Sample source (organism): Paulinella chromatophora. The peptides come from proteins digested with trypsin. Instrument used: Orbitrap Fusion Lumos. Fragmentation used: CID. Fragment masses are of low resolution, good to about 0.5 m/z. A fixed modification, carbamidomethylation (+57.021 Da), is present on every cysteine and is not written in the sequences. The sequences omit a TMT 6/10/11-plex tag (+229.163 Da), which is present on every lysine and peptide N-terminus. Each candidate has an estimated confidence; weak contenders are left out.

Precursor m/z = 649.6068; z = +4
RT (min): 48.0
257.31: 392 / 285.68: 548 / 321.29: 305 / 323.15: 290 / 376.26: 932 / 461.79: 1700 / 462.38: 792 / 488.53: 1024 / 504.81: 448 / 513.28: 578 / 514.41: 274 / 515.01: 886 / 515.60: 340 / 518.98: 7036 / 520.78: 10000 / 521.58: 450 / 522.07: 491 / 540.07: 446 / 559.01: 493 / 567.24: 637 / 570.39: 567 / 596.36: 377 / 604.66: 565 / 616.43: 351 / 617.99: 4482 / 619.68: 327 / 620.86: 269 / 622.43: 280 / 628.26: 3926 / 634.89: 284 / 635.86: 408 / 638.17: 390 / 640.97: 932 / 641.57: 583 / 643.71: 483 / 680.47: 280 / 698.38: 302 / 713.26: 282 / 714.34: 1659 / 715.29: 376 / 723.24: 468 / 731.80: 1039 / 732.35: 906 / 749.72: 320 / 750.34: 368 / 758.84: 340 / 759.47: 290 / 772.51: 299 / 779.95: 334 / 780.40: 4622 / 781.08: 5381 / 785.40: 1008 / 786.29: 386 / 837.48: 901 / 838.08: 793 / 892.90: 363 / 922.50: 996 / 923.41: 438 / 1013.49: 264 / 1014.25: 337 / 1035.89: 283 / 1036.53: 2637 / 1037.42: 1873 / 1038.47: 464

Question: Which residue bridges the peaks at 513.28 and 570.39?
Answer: The residue mass of glycine (G) is 57.02, which matches the gap of 57.11.

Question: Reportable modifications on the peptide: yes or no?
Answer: The answer is no.

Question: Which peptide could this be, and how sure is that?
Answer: EILEAHNPPQGTPGNLGAGHK
Certainty: 0.99

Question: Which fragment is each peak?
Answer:
520.78: y14(3+)
518.98: b7(2+)
780.40: y14(2+)
628.26: y17(3+)
1036.53: b7
1037.42: b7 isotope
461.79: b6(2+)
714.34: b4
731.80: y13(2+)
488.53: y13(3+)
785.40: b5
922.50: b6
376.26: y1
837.48: y15(2+)
513.28: y2
570.39: y3
285.68: y3(2+)
923.41: b6 isotope
786.29: b5 isotope
715.29: b4 isotope
892.90: b15(2+)
758.84: b12(2+)
698.38: y5
1013.49: b18(2+)

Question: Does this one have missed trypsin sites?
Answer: The peptide contains none.